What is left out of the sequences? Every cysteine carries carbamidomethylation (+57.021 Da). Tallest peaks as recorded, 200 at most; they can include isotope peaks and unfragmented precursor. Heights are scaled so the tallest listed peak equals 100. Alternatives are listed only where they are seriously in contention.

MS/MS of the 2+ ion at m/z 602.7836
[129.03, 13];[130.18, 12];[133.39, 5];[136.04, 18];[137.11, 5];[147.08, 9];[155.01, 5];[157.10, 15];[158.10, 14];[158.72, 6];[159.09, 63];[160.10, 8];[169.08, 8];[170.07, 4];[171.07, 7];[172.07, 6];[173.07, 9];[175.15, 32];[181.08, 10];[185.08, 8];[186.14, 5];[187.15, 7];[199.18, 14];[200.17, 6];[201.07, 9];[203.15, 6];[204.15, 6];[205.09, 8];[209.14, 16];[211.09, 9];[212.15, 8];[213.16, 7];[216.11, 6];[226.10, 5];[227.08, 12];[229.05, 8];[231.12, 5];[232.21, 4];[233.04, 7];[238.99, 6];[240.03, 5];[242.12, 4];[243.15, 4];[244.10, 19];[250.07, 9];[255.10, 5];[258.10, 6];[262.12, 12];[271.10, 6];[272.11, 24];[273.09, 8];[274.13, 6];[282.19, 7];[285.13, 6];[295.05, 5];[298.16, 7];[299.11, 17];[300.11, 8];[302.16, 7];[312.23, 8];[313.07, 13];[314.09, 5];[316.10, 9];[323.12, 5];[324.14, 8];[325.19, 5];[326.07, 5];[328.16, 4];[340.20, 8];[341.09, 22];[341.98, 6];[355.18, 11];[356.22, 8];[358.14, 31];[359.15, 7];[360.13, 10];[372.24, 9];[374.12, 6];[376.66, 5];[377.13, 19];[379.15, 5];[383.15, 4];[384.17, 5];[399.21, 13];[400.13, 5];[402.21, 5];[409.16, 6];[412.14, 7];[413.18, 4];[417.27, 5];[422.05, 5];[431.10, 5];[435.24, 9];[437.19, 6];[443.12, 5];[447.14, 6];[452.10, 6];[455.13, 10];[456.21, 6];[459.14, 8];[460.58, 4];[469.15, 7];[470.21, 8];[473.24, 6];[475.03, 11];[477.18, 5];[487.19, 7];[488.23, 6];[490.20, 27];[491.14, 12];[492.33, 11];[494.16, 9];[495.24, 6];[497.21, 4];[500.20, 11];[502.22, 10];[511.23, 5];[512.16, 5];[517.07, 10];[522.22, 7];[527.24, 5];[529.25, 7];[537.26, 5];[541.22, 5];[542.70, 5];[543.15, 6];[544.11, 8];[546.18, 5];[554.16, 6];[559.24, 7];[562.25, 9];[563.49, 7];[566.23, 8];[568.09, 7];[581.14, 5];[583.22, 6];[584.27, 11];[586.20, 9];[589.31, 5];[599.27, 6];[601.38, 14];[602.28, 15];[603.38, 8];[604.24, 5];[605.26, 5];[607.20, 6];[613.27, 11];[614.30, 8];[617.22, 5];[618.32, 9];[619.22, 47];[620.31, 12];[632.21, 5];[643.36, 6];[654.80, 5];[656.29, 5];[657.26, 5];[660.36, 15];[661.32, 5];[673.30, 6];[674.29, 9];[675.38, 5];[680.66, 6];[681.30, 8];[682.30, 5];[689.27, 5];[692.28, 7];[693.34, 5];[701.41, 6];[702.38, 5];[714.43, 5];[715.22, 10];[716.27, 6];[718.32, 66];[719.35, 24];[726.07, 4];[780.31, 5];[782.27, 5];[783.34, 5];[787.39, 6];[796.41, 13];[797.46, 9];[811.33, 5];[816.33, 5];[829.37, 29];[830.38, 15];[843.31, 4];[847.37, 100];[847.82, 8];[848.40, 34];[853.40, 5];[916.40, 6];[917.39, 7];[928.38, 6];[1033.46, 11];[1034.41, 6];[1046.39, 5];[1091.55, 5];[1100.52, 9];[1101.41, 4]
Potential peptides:
#1 NGWEVELSDR	firm, 99%
Intensity explained: 32%; Bond coverage: 7 of 9; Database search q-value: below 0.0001; Protein match: UDP-N-acetylmuramoylalanine--D-glutamate ligase (murD, Q10WA5); Residues: 23-32; Neutral mass: 1203.553 Da
Interpreted peaks:
ion	m/z
b2-NH3	155.01
y1-H2O	157.10
immonium W	159.09
y1	175.15
y2-H2O	272.11
b3-NH3	341.09
b3	358.14
y3-NH3 or y6++	360.13
y3	377.13
a4	459.14
b4-H2O	469.15
b4-NH3	470.21
y4-NH3	473.24
b4	487.19
y4	490.20
b5	586.20
y5	619.22
y5 iso1	620.31
b6	715.22
b6 iso1	716.27
y6	718.32
y6 iso1	719.35
b7-NH3	811.33
y7-H2O	829.37
y7	847.37
y8	1033.46
y8 iso1	1034.41

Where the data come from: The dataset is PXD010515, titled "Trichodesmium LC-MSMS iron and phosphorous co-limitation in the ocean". Sample: Trichodesmium erythraeum IMS101. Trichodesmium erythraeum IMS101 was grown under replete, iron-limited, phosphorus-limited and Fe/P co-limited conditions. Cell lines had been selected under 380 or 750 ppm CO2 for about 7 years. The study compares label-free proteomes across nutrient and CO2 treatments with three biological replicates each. Sample details: strain: IMS101. Digestion: trypsin. Analysis was carried out on Orbitrap Fusion. Fragments were measured at unit resolution, so match them within 0.5 m/z.